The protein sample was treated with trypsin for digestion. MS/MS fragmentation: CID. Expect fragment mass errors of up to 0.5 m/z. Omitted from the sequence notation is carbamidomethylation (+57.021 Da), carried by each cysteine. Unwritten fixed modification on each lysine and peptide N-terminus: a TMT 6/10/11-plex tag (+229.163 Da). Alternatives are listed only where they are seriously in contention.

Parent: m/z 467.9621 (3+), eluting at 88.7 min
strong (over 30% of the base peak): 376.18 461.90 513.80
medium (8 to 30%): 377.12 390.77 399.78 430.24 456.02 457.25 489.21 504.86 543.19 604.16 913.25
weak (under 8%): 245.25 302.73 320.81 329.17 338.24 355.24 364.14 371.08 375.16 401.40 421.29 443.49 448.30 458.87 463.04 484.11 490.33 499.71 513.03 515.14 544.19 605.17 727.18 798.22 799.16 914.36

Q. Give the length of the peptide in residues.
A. Residue count: 9.

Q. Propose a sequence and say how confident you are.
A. LTVPSADLK (prob. 99%)

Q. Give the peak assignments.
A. {"y2++": 245.25, "y3++": 302.73, "y4-H2O++": 329.17, "y4++": 338.24, "b5++": 364.14, "y1+": 376.18, "y1+ M+1": 377.12, "b6-H2O++": 390.77, "b6++": 399.78, "y6++": 430.24, "b7-H2O++": 448.30, "precursor-H2O+++": 461.90, "y2+": 489.21, "y2+ M+1": 490.33, "b8-H2O++": 504.86, "b8++": 513.80, "b3+": 543.19, "b3+ M+1": 544.19, "y3+": 604.16, "y3+ M+1": 605.17, "b5+": 727.18, "b6+": 798.22, "b6+ M+1": 799.16, "b7+": 913.25, "b7+ M+1": 914.36}

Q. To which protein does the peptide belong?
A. Sodium- and chloride-dependent GABA transporter 3 (Slc6a11, P31650), residues 582 to 590.

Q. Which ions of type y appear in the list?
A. y1, y2, y3, y4 and y6.